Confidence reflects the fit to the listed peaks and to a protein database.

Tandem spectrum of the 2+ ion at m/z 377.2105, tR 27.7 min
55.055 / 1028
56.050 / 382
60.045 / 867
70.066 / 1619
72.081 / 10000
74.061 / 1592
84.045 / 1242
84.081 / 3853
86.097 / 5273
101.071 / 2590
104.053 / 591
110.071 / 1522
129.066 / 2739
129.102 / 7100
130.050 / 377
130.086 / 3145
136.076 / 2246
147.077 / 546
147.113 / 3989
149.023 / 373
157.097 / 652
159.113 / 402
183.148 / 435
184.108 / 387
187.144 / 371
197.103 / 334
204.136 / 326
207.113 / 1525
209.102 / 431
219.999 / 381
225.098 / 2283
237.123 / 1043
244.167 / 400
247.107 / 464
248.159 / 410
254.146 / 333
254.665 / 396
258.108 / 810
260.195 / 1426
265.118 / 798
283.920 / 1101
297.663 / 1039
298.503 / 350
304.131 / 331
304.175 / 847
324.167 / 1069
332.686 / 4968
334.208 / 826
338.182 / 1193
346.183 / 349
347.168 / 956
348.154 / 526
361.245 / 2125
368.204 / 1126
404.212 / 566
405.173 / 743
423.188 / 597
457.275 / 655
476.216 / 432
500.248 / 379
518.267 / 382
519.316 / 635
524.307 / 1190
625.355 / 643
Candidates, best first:
- AGTYTIK (confidence 99%)
Molecular formula: C34H56N8O11
Error: -0.5 ppm
Share of listed intensity explained: 53%
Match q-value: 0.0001
Protein match: Member of the processed secretome (BATR1942_16815, A0ABM5M2I9)
Species: Bacillus atrophaeus
Neutral mass: 752.406 Da
Residues the ladder does not order: A1-G2
Peak identities:
imm T 74.061
imm K-NH3 84.081
imm L/I 86.097
a2 101.071
b2 129.066
y1-H2O 129.102
y1-NH3 130.086
imm Y 136.076
y1 147.113
y4-NH3^2+ 254.146
y2 260.195
y5-H2O^2+ 304.175
y6-H2O^2+ 332.686
y3 361.245
prec-H2O^2+ 368.204
internal GTYT 423.188
b5-H2O 476.216
y4 524.307
y5 625.355

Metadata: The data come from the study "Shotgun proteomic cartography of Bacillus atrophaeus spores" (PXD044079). Species sampled: Bacillus atrophaeus ATCC 9372. Recorded for this sample: strain: ATCC 9372; material: spores; extract: SDS-PAGE single band, trypsin digest. The proteins were cleaved with trypsin. The mass spectrometer was Q Exactive HF.